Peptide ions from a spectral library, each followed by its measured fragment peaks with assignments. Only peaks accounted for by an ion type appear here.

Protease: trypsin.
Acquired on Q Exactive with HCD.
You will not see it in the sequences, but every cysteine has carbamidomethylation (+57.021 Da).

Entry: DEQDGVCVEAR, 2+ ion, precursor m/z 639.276
101.07	41	immonium Q
102.06	13	immonium E
175.12	21	y1+
217.08	56	a2+
227.07	8	b2-H2O+
240.10	10	int(EQ-H2O)
244.09	17	int(QD)
245.08	36	b2+
246.16	35	y2+
258.11	7	int(EQ)
355.12	6	b3-H2O+
373.14	8	b3+
375.20	25	y3+
474.27	21	y4+
508.24	28	y9-H2O++
634.30	100	y5+
733.37	15	y6+
790.39	71	y7+
905.42	77	y8+
1016.45	22	y9-NH3+
1033.48	26	y9+
Certainty: 99%

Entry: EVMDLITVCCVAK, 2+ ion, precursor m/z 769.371
104.05	18	immonium M
129.10	28	y1-H2O+
130.09	14	y1-NH3+
133.04	9	immonium C(cam)
147.11	30	y1+
200.14	10	y2-H2O+
201.12	62	a2+
218.15	10	y2+
229.12	42	b2+
247.08	28	int(MD)
342.15	11	b3-H2O+
360.16	20	b3+
457.17	30	b4-H2O+
475.18	19	b4+
477.24	10	y4+
588.27	16	b5+
637.28	34	y5+
736.35	24	y6+
760.38	27	parent-H2O++
837.40	100	y7+
950.48	55	y8+
1063.56	23	y9+
1178.59	23	y10+
1309.63	17	y11+
Certainty: 90%

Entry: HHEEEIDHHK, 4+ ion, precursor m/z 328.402
102.06	19	immonium E
110.07	100	immonium H
129.10	36	y1-H2O+
130.09	22	y1-NH3+
138.07	11	b2++
147.11	19	y1+
211.12	5	y3++
247.13	5	a2+
266.16	5	y2-H2O+
267.11	5	b4++
275.13	28	b2+
284.17	7	y2+
323.90	6	parent-H2O++++
331.63	5	b5++
386.16	6	b3-H2O+
533.21	4	b4+
662.25	7	b5+
Certainty: 99%

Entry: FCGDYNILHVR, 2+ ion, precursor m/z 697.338
110.07	11	immonium H
120.08	67	immonium F
133.04	6	immonium C(cam)
136.08	9	immonium Y
158.09	6	y1-NH3+
175.12	20	y1+
274.19	14	y2+
280.11	12	a2+
308.11	29	b2+
333.09	15	int(CGD)
411.25	34	y3+
480.16	8	b4+
524.33	36	y4+
623.81	22	y10++
637.42	14	y5+
751.46	30	y6+
914.52	37	y7+
1029.54	16	y8+
1069.54	4	y9-NH3+
1086.57	100	y9+
1246.59	10	y10+
Certainty: 99%

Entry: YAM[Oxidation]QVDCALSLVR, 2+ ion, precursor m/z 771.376
136.08	30	immonium Y
175.12	27	y1+
235.11	18	b2+
382.14	22	b3+
446.21	12	b4-CH4SO+
474.30	23	y4+
510.20	13	b4+
587.38	13	y5+
654.33	17	y11++
658.43	12	y6+
739.38	11	parent-CH4SO++
818.46	29	y7+
933.48	100	y8+
1032.55	56	y9+
1143.58	13	y10-NH3+
1160.61	45	y10+
Certainty: 99%